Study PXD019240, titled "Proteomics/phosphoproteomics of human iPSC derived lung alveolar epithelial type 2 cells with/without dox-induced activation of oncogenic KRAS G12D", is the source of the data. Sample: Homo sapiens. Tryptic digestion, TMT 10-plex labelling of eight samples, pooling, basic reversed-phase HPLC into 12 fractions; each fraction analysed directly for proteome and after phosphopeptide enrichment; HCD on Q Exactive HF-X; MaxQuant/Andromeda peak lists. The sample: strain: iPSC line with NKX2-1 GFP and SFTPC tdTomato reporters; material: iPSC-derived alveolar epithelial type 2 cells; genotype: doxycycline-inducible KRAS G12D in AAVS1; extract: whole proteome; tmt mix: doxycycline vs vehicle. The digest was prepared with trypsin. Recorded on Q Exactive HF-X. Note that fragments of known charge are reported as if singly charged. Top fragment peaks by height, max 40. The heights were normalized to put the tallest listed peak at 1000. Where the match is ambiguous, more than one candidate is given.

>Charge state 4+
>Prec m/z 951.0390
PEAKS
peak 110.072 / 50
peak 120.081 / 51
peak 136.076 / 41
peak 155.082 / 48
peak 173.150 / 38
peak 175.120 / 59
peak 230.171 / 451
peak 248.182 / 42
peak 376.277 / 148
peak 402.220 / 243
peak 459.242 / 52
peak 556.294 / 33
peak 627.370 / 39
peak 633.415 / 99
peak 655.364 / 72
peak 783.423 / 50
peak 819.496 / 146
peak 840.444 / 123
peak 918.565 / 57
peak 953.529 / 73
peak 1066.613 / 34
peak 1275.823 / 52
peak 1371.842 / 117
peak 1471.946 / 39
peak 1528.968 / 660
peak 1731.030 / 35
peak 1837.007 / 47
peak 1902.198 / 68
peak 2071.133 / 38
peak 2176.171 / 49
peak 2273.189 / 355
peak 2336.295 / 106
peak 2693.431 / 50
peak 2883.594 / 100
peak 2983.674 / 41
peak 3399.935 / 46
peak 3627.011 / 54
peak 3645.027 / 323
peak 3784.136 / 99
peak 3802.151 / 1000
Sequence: [TMT6plex]-GDGPVQGIINFEQK[TMT6plex]ESN[Deamidated]GPVK[TMT6plex]VWGSIK[TMT6plex], probable
Modifications: a TMT 6/10/11-plex tag on the N-terminus, a TMT 6/10/11-plex tag on K14, deamidation on N17, a TMT 6/10/11-plex tag on K21 and a TMT 6/10/11-plex tag on K27; Calculated mass: 3800.1284 Da; Error: -0.4 ppm; Matched intensity: 58%; Cleavages seen: 16 of 26; Organism: Homo sapiens
Peak labels: 120.081 = F immonium, 155.082 = int. GP, 230.171 = whole tag, 376.277 = y1, 402.220 = b2, 459.242 = b3, 556.294 = b4, 627.370 = a5, 633.415 = y4, 655.364 = b5, 783.423 = b6, 819.496 = y5, 840.444 = b7, 918.565 = y6, 953.529 = b8, 1066.613 = b9, 1275.823 = y7, 1471.946 = y9, 1528.968 = y10, 1731.030 = y12, 2071.133 = b15, 2273.189 = b17, 2883.594 = b21, 3399.935 = y25